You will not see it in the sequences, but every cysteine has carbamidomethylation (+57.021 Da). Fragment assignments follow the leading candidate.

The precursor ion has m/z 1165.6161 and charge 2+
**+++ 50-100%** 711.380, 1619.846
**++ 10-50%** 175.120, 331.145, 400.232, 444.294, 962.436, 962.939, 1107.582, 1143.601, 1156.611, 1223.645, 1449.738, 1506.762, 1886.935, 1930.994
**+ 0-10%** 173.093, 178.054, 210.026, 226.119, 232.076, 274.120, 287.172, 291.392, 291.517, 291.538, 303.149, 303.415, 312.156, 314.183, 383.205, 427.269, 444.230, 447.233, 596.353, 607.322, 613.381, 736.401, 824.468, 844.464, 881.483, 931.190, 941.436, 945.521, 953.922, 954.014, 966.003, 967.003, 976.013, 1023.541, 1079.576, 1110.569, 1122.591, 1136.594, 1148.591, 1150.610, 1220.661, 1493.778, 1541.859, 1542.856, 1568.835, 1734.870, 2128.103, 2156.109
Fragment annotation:
y1 +R	175.120
y4 +LGV	444.294
y6 +YE	736.401
y9 +SWT	1110.569
y10 +L	1223.645
y12 +PE	1449.738
y13 +G	1506.762
y14 +L	1619.846
y15 +D	1734.870
y17 +PV	1930.994
y17 2+	966.003
y19 2+ +AR	1079.576
b2 +AT	173.093
b4 +AR	400.232
b6 +PV	596.353
b7 +D	711.380
b8 +L	824.468
b9 +G	881.483
b11 +PE	1107.582
b12 +L	1220.661
b14 +SW	1493.778
b17 +TYE	1886.935
b20 +LGV	2156.109
y3-NH3	314.183
y4-NH3	427.269
b3-H2O	226.119
b4-NH3	383.205
a20	2128.103
parent-H2O 2+	1156.611
int SW	274.120
int PVD	312.156
Assignment: ATARPVDLGPELSWTYELGVR [very strong, 99%]
Modifications: none
Formula: C105H164N28O32
From protein: Putative Iron(III) dicitrate transport protein FecA (NITINOP_1884, A0A0S4KUJ1)
Residues whose order the peaks leave open: A1-T2, A3-R4, P5-V6, P10-E11, S13-W14, Y16-E17, L18-V20

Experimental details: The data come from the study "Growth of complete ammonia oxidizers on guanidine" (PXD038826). The sample derives from Candidatus Nitrospira inopinata. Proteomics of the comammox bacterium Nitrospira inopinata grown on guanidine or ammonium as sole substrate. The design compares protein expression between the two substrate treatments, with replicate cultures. The proteins were cleaved with trypsin. How were the spectra acquired? On Q Exactive HF, using HCD.